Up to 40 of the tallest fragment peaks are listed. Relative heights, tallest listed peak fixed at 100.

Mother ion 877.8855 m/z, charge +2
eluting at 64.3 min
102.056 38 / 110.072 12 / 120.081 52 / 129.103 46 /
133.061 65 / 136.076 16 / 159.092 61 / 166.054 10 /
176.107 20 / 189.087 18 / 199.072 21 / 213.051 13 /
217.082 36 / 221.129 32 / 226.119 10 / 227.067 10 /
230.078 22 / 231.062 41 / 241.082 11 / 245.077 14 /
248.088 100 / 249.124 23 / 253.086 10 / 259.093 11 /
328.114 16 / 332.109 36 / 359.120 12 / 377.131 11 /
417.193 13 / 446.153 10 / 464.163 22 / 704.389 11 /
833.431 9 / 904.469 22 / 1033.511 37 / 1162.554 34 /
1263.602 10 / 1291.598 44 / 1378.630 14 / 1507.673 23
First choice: FTWLREAEEESEDN
Estimated confidence: very strong
Elemental formula: C75H107N19O30
Monoisotopic mass: 1753.7431 Da
Explained intensity: 85%
Bond coverage: 10 of 13
Protein: Eukaryotic translation initiation factor 4 gamma 3 (Eif4g3, Q80XI3)
Protein's organism: Mus musculus
Neutral mass: 1753.756 Da
Stretches of unproven order: F1-T2, W3-R5
Annotation: imm. E at 102.06; imm. F at 120.08; y_1 at 133.06; imm. W at 159.09; int. ES-CO at 189.09; int. ES-H2O at 199.07; int. ES at 217.08; a_2 at 221.13; int. ED-H2O at 227.07; y_2-H2O at 230.08; y_2-NH3 at 231.06; int. EE-H2O at 241.08; int. ED at 245.08; y_2 at 248.09; b_2 at 249.12; int. EE at 259.09; int. SED at 332.11; y_3-H2O at 359.12; y_3 at 377.13; b_3-H2O at 417.19; y_4-H2O at 446.15; y_4 at 464.16; b_5 at 704.39; b_6 at 833.43; b_7 at 904.47; b_8 at 1033.51; b_9 at 1162.55; a_10 at 1263.60; b_10 at 1291.60; b_11 at 1378.63; b_12 at 1507.67

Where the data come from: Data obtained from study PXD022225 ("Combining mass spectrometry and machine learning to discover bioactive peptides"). Sample source (organism): Mus musculus. Digestion enzyme: none used. These are HCD spectra.